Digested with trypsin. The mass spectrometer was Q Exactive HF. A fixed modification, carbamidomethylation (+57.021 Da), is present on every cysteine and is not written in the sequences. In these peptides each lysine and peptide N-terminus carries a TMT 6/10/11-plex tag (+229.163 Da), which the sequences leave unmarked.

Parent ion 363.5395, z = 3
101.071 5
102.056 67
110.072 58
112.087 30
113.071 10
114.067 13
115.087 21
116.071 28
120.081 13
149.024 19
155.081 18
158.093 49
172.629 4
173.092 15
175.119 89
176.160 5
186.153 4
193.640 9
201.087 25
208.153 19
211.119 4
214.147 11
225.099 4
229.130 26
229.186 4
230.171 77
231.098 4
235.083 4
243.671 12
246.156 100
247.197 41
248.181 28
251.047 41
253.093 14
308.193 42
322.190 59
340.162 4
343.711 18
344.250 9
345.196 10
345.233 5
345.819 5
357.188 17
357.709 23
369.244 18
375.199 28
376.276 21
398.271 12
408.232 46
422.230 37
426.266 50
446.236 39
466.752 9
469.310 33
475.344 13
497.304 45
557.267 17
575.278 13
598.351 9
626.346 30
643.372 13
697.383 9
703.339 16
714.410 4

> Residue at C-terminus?
Arginine, written R.

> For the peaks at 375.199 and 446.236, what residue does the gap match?
Subtraction gives 71.037, which matches the residue mass of alanine (A) (71.037).

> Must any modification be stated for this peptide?
Negative.

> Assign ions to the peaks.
[(175.119, "y1 +R"), (246.156, "y2 +A"), (375.199, "y3 +E"), (446.236, "y4 +A"), (575.278, "y5 +E"), (703.339, "y7 +GA"), (193.640, "b1++ +R"), (643.372, "b4 +GAE"), (322.190, "b4++"), (714.410, "b5 +A"), (357.709, "b5++"), (422.230, "b6++ +E"), (158.093, "y1-NH3"), (229.130, "y2-NH3"), (357.188, "y3-H2O"), (557.267, "y5-H2O"), (426.266, "b2-NH3"), (497.304, "b3-NH3"), (626.346, "b4-NH3"), (697.383, "b5-NH3"), (173.092, "internal AE-CO"), (201.087, "internal AE"), (102.056, "E immonium"), (112.087, "R-NH3 immonium"), (230.171, "tag ion")]

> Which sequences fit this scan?
RGAEAEAR - confident, 99%

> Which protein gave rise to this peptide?
U4/U6.U5 tri-snRNP-associated protein 1 (Sart1, Q9Z315), residues 68 to 75.

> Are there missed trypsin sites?
1; cleavage was missed after R1.